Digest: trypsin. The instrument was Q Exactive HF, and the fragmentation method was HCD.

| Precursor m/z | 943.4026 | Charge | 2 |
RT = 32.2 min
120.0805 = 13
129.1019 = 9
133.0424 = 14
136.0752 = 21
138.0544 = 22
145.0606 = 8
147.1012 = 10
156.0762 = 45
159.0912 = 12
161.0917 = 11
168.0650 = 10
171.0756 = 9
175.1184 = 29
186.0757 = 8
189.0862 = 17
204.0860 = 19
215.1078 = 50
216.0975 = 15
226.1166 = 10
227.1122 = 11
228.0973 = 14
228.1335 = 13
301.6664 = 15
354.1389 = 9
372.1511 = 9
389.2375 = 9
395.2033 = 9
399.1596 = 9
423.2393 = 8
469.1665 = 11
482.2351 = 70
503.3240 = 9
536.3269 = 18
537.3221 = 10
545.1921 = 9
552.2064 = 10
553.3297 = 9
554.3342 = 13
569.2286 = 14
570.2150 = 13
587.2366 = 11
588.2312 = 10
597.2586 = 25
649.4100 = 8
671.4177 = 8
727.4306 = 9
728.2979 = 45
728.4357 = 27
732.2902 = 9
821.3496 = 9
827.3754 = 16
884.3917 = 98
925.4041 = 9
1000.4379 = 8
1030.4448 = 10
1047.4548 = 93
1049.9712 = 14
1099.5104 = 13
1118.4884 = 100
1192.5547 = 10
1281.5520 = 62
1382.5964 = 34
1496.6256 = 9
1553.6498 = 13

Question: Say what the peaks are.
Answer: y1 +R at 175.1184, y3 +GY at 395.2033, y4 +S at 482.2351, y5 +D at 597.2586, y6 +M at 728.2979, y7 +V at 827.3754, y8 +G at 884.3917, y9 +Y at 1047.4548, y10 +A at 1118.4884, y11 +Y at 1281.5520, y12 +T at 1382.5964, y13 +N at 1496.6256, y14 +G at 1553.6498, b2 +ST at 189.0862, b2-H2O at 171.0756, b3-H2O at 228.0973, b5-H2O at 372.1511, b7-H2O at 587.2366, b7-NH3 at 588.2312, b9-H2O at 821.3496, a2 at 161.0917, internal GS at 145.0606, internal NT at 216.0975, imm. Y at 136.0752

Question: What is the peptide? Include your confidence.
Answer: STGSGNTYAYGVMDSGYR
Estimated confidence: near certain, 99%

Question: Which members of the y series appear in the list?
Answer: y1, y3, y4, y5, y6, y7, y8, y9, y10, y11, y12, y13 and y14.

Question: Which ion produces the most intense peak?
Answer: m/z 1118.4884 is identified as y10, representing the last 10 residues (AYGVMDSGYR), charge 1+.